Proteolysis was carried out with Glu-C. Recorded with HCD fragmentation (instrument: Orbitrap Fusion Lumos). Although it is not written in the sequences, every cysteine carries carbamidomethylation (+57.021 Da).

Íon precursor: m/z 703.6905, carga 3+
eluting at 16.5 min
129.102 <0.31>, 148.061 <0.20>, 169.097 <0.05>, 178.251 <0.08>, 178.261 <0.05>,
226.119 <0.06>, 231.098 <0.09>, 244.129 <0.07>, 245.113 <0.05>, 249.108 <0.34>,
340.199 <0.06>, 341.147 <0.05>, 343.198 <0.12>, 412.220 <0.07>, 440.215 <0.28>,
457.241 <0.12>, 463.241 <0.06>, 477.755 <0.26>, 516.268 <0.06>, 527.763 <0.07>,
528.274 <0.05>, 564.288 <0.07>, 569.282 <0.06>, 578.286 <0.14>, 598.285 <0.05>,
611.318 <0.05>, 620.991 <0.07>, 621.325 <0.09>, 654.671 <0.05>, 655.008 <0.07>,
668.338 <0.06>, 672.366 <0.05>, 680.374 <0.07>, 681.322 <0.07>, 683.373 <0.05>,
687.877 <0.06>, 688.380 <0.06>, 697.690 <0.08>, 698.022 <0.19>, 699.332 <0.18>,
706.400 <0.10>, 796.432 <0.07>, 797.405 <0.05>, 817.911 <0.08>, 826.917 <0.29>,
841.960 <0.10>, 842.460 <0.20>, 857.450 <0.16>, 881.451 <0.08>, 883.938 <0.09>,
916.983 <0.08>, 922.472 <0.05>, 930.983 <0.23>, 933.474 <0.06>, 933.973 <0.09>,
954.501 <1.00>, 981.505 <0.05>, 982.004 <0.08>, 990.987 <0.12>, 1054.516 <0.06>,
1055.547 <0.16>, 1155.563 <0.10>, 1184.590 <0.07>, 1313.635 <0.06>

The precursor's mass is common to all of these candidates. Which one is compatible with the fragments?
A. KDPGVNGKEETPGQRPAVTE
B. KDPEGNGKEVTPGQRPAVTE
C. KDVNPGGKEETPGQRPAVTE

The answer is C, KDVNPGGKEETPGQRPAVTE. The b and y ions that match come to 26 for A, 20 for B and 30 for C.

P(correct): 99%
Ions assigned: y1 (148.061); int. PA (169.097); b2-H2O (226.119); y2-H2O (231.098); b2 (244.129); y2 (249.108); int. PGGK (340.199); b3 (343.198); b4-NH3 (440.215); b4 (457.241); b9²⁺ (463.241); y9²⁺ (477.755); y5 (516.268); b10²⁺ (527.763); y10²⁺ (528.274); b11-H2O²⁺ (569.282); b11²⁺ (578.286); int. PGGKEE (598.285); b6 (611.318); b7 (668.338); y6 (672.366); parent-H2O³⁺ (697.690); parent-NH3³⁺ (698.022); b8 (796.432); b15²⁺ (797.405); y16-H2O²⁺ (817.911); y16²⁺ (826.917); y8 (857.450); b17²⁺ (881.451); y17²⁺ (883.938); b18-NH3²⁺ (922.472); b18²⁺ (930.983); y18²⁺ (933.474); y18²⁺ M+1 (933.973); y9 (954.501); b19²⁺ (981.505); b19²⁺ M+1 (982.004); y19²⁺ (990.987); b10 (1054.516); y10 (1055.547); b11 (1155.563); y11 (1184.590); y12 (1313.635)